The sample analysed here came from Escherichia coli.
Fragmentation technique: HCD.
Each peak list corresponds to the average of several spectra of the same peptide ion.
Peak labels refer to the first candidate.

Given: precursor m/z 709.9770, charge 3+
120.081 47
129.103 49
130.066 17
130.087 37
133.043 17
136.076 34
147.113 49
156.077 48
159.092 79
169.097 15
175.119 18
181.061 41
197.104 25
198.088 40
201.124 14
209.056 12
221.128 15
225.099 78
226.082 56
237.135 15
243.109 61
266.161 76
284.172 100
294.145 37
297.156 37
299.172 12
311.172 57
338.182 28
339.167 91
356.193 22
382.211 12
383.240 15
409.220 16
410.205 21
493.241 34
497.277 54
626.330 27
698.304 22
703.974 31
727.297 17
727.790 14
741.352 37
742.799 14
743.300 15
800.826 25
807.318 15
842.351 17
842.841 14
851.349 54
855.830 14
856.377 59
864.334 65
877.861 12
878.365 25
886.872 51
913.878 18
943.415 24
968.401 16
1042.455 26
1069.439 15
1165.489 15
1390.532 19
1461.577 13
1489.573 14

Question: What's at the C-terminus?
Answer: K (lysine).

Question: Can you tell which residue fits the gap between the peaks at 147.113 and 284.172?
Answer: Spacing 137.059 -> histidine (H), residue mass 137.059.

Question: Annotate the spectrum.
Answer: y(2) = 284.17, b(3)-NH3 = 339.17, immonium W = 159.09, b(2)-H2O = 225.10, y(2)-H2O = 266.16, b(2) = 243.11, b(2)-NH3 = 226.08, y(4) = 497.28, y(13)++ = 851.35, y(14)++ = 886.87, y(1) = 147.11, y(1)-H2O = 129.10, immonium F = 120.08, y(1)-NH3 = 130.09, y(6) = 741.35, precursor-H2O+++ = 703.97, b(3)-H2O = 338.18, y(5) = 626.33, y(12)++ = 800.83, y(7) = 878.37, y(15)++ = 943.42, b(3) = 356.19, b(4)-NH3 = 410.21, y(13)-H2O++ = 842.35, immonium C(cam) = 133.04, y(11)++ = 727.30, b(4)-H2O = 409.22, int VH = 237.14, y(3) = 383.24, y(9) = 1165.49, y(11)++ isotope = 727.79, y(13)-NH3++ = 842.84, int NLA = 299.17, y(14)-H2O++ = 877.86

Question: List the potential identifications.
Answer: QNLATFC[+57.0215]QTWDDENVHK + a sodium ion in place of a proton (+21.982 Da) (site open), confident, 99%

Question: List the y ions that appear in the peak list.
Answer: y1, y2, y3, y4, y5, y6, y7, y9, y11, y12, y13, y14 and y15.

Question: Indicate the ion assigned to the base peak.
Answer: The m/z 284.172 peak is y(2), meaning the last 2 residues (HK), charge 1+.

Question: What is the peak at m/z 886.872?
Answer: The peak at m/z 886.872 belongs to y(14)++, i.e. the last 14 residues (ATFCQTWDDENVHK), charge 2+.

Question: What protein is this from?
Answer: Glutamate decarboxylase alpha (gadA, P69908), residues 58 to 74; number of other genes with the same peptide: 1.